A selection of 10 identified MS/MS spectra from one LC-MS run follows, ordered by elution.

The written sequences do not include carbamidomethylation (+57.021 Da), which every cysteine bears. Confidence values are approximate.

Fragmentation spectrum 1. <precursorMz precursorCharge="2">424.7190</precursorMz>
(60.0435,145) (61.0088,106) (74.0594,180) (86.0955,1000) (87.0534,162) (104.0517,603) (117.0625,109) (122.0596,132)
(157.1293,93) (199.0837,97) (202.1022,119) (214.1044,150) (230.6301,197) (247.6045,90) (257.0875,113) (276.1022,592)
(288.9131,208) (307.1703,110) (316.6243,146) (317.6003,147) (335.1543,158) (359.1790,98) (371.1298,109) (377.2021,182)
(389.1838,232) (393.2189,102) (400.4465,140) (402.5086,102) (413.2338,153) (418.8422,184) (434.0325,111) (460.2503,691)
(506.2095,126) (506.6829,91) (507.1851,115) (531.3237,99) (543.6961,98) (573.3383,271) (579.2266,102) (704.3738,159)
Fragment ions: y4 = 460.2503, y4²⁺ = 230.6301, y5 = 573.3383, y6 = 704.3738, b3 = 276.1022, b4 = 389.1838, a1 = 60.0435, Imm-T = 74.0594, Imm-L/I = 86.0955, Imm-M = 104.0517
Best candidate: SGMLPSTR (highly likely, 90%)
PTMs: none
Chemical formula: C34H61N11O12S
Calculated mass: 847.4222 Da
Error: +1.5 ppm
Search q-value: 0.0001
Protein match: Heat-shock protein Hsp20 (hsp20_2, I3R1P2)

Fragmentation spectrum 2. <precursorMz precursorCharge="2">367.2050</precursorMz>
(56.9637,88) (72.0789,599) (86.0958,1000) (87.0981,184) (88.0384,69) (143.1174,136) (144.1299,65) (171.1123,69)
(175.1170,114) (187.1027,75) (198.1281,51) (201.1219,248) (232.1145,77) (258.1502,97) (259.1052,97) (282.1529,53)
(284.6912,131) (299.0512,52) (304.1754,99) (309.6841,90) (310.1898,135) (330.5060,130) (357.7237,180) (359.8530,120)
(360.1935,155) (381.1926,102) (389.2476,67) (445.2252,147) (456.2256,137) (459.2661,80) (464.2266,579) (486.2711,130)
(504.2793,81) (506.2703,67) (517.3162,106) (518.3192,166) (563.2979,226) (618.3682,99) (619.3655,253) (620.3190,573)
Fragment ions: y1 = 175.1170, y4 = 464.2266, y5 = 563.2979, y5²⁺ = 282.1529, y6 = 620.3190, b2 = 171.1123, a2 = 143.1174, Imm-V = 72.0789, Imm-L/I = 86.0958, Imm-L/I+i = 87.0981
Best candidate: LGVSMAR (highly likely, 90%)
PTMs: none
Chemical formula: C30H56N10O9S
Calculated mass: 732.3952 Da
Error: +0.3 ppm
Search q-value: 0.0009
Protein match: DUF2071 domain-containing protein (HFX_0955, I3R364)

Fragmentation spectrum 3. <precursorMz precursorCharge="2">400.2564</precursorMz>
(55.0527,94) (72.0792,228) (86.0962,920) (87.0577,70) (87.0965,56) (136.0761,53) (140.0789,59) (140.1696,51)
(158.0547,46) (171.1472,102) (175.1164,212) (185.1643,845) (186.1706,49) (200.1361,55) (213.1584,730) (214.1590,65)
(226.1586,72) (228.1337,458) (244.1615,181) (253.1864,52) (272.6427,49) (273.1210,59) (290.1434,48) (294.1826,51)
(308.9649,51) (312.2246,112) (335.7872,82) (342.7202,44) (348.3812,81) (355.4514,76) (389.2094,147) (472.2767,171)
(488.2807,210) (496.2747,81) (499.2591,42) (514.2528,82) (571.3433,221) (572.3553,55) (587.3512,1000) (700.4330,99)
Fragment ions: y1 = 175.1164, y2 = 290.1434, y3 = 389.2094, y4 = 488.2807, y5 = 587.3512, y5²⁺ = 294.1826, y6 = 700.4330, b2 = 213.1584, b3 = 312.2246, y2-NH3 = 273.1210, a2 = 185.1643, Imm-V = 72.0792, Imm-L/I = 86.0962
Best candidate: VIVVVDR (almost certain, 99%)
PTMs: none
Chemical formula: C36H66N10O10
Calculated mass: 798.4963 Da
Error: +2.4 ppm
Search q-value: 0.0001
Protein match: Orotate phosphoribosyltransferase (pyrE, I3R1E7)

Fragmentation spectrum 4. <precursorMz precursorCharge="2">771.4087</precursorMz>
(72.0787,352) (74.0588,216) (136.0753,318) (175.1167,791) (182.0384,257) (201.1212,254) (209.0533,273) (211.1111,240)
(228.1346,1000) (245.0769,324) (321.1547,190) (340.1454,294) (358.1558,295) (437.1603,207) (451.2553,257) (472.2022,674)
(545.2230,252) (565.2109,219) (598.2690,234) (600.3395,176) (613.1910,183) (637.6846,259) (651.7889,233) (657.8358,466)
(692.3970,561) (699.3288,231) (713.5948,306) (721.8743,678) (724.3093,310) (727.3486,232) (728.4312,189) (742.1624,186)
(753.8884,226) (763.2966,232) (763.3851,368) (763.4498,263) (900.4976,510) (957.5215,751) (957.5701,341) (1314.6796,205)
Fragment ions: y1 = 175.1167, y5 = 692.3970, y6 = 763.4498, y7 = 900.4976, y8 = 957.5215, y10²⁺ = 600.3395, y11 = 1314.6796, y11²⁺ = 657.8358, y12²⁺ = 721.8743, b2 = 228.1346, b4 = 472.2022, y2-NH3 = 321.1547, b2-NH3 = 211.1111, DE internal = 245.0769, Imm-V = 72.0787, Imm-Y = 136.0753
Best candidate: VQDEIGHAQLLYR (almost certain, 99%)
PTMs: none
Chemical formula: C68H108N20O21
Calculated mass: 1540.7998 Da
Error: +2.0 ppm
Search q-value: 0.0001
Protein match: 1,2-phenylacetyl-CoA epoxidase subunit A (paaA, I3RB89)

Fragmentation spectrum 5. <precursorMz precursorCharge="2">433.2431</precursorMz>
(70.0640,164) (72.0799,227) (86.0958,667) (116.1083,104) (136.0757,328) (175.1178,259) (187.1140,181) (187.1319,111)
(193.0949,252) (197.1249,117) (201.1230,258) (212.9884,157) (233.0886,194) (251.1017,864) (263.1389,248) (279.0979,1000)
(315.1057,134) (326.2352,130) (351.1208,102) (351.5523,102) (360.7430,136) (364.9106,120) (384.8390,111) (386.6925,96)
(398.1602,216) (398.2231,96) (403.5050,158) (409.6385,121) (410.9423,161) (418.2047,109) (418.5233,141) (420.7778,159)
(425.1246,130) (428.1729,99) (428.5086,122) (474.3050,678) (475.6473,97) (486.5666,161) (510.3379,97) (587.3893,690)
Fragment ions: y1 = 175.1178, y4 = 474.3050, y5 = 587.3893, b2 = 279.0979, a2 = 251.1017, IS internal = 201.1230, Imm-V = 72.0799, Imm-L/I = 86.0958, Imm-Y = 136.0757
Best candidate: DYISVLR (highly likely, 95%)
PTMs: none
Chemical formula: C39H64N10O12
Calculated mass: 864.4705 Da
Error: +1.3 ppm
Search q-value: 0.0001
Protein match: NAD(P)-dependent oxidoreductase (galE10, I3RAA0)

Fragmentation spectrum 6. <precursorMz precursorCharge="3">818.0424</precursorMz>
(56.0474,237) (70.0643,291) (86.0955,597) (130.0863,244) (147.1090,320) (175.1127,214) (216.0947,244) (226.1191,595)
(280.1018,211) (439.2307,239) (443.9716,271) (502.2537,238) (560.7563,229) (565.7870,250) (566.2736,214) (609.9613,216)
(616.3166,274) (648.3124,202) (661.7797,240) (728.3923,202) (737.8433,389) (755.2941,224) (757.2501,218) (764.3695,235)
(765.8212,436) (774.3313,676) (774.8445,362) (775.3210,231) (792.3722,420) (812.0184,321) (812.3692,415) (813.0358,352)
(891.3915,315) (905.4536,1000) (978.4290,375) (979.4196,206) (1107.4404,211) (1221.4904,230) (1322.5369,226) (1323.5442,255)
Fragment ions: y7 = 891.3915, y8 = 978.4290, y9 = 1107.4404, y10 = 1221.4904, y11 = 1322.5369, y11²⁺ = 661.7797, y13²⁺ = 774.3313, b7 = 792.3722, b8 = 905.4536, b10²⁺ = 565.7870, b11²⁺ = 616.3166, b13²⁺ = 737.8433, y1-NH3 = 130.0863, y13-NH3²⁺ = 765.8212, a7 = 764.3695, prec-NH3³⁺ = 812.3692, PQ internal = 226.1191, Imm-P = 70.0643, Imm-L/I = 86.0955, y11+i = 1323.5442
Best candidate: ITGHGYYLPQTNESEDWENAK (highly likely, 90%)
PTMs: none
Chemical formula: C108H154N28O38
Calculated mass: 2451.0979 Da
Error: +3.1 ppm
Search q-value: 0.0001
Protein match: Dimethyl sulfoxide reductase (dmsA, I3R6N6)

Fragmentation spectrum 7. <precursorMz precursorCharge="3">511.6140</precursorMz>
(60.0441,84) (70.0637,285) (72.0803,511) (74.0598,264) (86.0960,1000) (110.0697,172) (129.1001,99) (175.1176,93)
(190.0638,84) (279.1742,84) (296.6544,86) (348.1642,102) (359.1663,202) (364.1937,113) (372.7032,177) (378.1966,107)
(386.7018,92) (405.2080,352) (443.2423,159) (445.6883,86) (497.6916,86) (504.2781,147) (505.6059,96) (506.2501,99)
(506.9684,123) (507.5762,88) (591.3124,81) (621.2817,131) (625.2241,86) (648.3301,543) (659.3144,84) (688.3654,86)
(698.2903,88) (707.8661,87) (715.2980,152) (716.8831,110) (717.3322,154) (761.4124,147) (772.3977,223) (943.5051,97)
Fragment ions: y1 = 175.1176, y3 = 405.2080, y4 = 504.2781, y5 = 591.3124, y6 = 648.3301, y7 = 761.4124, b6 = 659.3144, b7 = 772.3977, b7²⁺ = 386.7018, b8²⁺ = 443.2423, y13-NH3²⁺ = 707.8661, a1 = 74.0598, prec-H2O³⁺ = 505.6059, Imm-S = 60.0441, Imm-V = 72.0803, Imm-L/I = 86.0960, Imm-H = 110.0697
Best candidate: TGLSHYLLGSVTER (highly likely, 90%)
PTMs: none
Chemical formula: C67H109N19O22
Calculated mass: 1531.7995 Da
Error: +13.5 ppm
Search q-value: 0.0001
Protein match: Universal stress protein (uspA, I3R4U2)

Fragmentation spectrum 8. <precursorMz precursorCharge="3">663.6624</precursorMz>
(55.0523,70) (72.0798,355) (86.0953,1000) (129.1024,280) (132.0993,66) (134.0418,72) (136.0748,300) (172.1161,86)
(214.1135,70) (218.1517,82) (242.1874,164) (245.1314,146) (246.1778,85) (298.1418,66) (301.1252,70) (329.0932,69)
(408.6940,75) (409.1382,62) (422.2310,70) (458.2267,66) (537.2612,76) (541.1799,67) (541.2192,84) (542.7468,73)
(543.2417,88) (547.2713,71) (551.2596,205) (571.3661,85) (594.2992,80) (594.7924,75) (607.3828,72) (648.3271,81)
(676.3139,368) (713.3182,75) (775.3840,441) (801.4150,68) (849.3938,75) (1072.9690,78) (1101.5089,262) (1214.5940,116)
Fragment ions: y2 = 218.1517, y5 = 547.2713, y6 = 676.3139, y7 = 775.3840, b2 = 242.1874, b10 = 1101.5089, b10²⁺ = 551.2596, b11 = 1214.5940, y1-H2O = 129.1024, b10-NH3²⁺ = 542.7468, b12-H2O²⁺ = 648.3271, Imm-V = 72.0798, Imm-L/I = 86.0953
Best candidate: IKTAEQEADDIVEEAEAK (highly likely, 90%)
PTMs: none
Chemical formula: C83H137N21O35
Calculated mass: 1987.9586 Da
Error: +3.4 ppm
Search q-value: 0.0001
Protein match: ATP synthase subunit H (atpH, I3R1C5)

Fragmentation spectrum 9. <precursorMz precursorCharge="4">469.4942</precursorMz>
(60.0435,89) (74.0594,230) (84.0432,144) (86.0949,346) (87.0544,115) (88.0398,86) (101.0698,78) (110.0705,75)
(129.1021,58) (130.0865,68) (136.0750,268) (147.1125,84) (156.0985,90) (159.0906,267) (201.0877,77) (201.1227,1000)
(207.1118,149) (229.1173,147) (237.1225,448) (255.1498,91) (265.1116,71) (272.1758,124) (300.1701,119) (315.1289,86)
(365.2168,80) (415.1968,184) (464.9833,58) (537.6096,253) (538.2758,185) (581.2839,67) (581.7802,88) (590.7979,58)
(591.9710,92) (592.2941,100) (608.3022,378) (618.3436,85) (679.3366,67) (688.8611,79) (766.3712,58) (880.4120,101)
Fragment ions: y1 = 147.1125, y1²⁺ = 74.0594, y6 = 618.3436, y12²⁺ = 688.8611, y14³⁺ = 537.6096, y1-H2O = 129.1021, y1-NH3 = 130.0865, y4-NH3²⁺ = 201.1227, a2 = 237.1225, prec-H2O⁴⁺ = 464.9833, AE internal = 201.0877, Imm-S = 60.0435, Imm-E-H2O = 84.0432, Imm-L/I = 86.0949, Imm-H = 110.0705, Imm-Y = 136.0750
Best candidate: TYSFEHLEHIAETAVK (highly likely, 90%)
PTMs: none
Chemical formula: C85H127N21O27
Calculated mass: 1873.9210 Da
Error: +14.2 ppm
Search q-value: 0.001
Protein match: Tryptophanase (tnaA, I3R0J3)
Likely co-fragmented peptide: DIWLNSANEAFK/3 at m/z 469.90, with b2 = 229.1173, y3 = 365.2168, b3 = 415.1968, y5 = 608.3022, y6 = 679.3366, y7 = 766.3712, y8 = 880.4120

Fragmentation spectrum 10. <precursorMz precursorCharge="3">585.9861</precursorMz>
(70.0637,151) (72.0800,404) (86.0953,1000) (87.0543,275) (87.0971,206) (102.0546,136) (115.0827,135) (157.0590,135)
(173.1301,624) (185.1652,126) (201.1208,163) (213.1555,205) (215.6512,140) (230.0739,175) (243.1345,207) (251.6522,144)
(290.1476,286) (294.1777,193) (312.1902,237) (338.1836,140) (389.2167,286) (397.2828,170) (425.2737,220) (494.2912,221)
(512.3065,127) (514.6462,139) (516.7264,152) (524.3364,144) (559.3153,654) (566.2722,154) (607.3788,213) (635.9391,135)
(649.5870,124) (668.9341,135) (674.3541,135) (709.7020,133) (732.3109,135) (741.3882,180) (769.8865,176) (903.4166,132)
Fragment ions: y2 = 290.1476, y3 = 389.2167, y4²⁺ = 251.6522, y5 = 559.3153, y6 = 674.3541, y8 = 903.4166, y9²⁺ = 516.7264, y10²⁺ = 566.2722, b2 = 201.1208, b5 = 512.3065, y14-NH3²⁺ = 769.8865, b5-H2O = 494.2912, b6-H2O = 607.3788, a2 = 173.1301, LPT internal = 312.1902, LPTL internal = 425.2737, Imm-P = 70.0637, Imm-V = 72.0800, Imm-L/I = 86.0953, Imm-N = 87.0543, Imm-E = 102.0546, Imm-L/I+i = 87.0971
Best candidate: SLPTLIVENDDGIVDR (highly likely, 90%)
PTMs: none
Chemical formula: C75H126N20O28
Calculated mass: 1754.9050 Da
Error: +17.9 ppm
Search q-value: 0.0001
Protein match: Thioredoxin (trxA_1, I3R1M9)

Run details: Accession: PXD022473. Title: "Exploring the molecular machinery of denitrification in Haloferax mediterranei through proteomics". The sample derives from Haloferax mediterranei ATCC 33500. Digestion was done with trypsin. The technique used to fragment the peptides was CID.